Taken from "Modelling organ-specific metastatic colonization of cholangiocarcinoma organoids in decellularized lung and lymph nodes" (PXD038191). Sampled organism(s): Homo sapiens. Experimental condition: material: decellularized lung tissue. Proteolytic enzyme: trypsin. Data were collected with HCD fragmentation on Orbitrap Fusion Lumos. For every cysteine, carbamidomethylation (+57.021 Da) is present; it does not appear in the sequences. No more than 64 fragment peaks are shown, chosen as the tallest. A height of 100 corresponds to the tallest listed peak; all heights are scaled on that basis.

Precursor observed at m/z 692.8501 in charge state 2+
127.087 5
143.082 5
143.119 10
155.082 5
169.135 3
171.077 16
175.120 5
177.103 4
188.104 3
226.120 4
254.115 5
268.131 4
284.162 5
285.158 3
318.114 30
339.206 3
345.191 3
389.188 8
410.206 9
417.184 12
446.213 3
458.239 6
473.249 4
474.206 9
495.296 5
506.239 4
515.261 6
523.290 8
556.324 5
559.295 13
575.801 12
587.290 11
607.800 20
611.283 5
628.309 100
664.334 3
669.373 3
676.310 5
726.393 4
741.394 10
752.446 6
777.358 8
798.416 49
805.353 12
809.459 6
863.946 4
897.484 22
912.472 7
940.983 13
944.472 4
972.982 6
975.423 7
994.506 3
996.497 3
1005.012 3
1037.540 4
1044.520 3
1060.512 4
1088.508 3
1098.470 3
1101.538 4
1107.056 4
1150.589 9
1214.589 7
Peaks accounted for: {"int P[Oxidation]G-CO": 143.082, "a2": 143.119, "int P[Oxidation]G": 171.077, "y1": 175.120, "b3": 284.162, "int P[Oxidation]GM[Oxidation]": 318.114, "y3": 345.191, "int P[Oxidation]GM[Oxidation]V": 417.184, "y4": 458.239, "int P[Oxidation]GM[Oxidation]VG": 474.206, "y5": 515.261, "b6-CH4SO": 523.290, "a6": 559.295, "y12-CH4SO^2": 575.801, "b6": 587.290, "y12^2": 607.800, "y6-NH3": 611.283, "y6": 628.309, "y7": 741.394, "y8": 798.416, "y9": 897.484, "y11-CH4SO": 1037.540, "y10": 1044.520, "y11": 1101.538, "y12-CH4SO": 1150.589, "y12": 1214.589}
Putative IDs:
* GIP[Oxidation]GM[Oxidation]VGLP[Oxidation]GP[Oxidation]P[Oxidation]GR	0.75